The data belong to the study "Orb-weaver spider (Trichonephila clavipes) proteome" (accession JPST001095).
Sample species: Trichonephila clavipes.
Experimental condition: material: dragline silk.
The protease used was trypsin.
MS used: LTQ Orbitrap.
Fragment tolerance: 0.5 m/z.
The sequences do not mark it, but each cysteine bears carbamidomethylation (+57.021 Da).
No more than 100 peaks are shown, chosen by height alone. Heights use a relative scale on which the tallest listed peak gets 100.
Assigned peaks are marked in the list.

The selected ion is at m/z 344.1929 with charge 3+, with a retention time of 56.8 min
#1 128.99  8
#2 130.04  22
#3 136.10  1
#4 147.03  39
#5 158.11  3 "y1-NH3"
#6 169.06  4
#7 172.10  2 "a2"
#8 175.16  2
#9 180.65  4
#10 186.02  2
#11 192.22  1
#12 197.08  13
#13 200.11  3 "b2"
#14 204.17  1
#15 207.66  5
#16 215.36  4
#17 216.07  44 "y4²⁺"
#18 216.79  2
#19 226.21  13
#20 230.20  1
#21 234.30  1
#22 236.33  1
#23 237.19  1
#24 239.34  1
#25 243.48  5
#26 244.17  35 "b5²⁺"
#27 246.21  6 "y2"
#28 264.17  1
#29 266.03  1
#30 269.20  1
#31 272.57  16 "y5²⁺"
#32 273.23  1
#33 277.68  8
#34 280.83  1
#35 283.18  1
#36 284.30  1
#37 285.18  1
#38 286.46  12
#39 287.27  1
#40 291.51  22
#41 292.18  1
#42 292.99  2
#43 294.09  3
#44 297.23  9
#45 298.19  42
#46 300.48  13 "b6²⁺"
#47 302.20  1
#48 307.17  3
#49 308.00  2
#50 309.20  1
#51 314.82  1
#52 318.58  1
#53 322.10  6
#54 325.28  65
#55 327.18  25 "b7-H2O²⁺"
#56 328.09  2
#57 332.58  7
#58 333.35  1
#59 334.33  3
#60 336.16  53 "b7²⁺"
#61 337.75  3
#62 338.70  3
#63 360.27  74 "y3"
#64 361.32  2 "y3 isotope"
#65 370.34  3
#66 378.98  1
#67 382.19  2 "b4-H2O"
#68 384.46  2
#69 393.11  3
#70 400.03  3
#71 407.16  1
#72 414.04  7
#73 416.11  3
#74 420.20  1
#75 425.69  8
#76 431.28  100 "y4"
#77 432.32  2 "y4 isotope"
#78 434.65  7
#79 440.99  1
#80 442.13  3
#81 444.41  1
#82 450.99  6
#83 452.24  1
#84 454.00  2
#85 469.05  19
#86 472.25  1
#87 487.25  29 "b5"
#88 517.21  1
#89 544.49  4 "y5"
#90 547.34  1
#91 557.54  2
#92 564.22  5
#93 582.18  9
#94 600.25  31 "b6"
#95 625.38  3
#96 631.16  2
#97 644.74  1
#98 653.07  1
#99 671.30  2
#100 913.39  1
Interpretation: AQSLSIANAR
Conf.: 0.99
Modified residues: none | Precursor mass error: +0.2 ppm | Bonds covered: 5 of 9 | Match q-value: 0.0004 | From protein: Spider silk-constituting element SpiCE-NMi1 (SpiCE-NMi1, A0A8X6WI55) | Position in protein: 906-915 | Protein's organism: Trichonephila clavipes | Neutral mass: 1029.557 Da | Stretches of unproven order: A1-Q2, S3-S5, A9-R10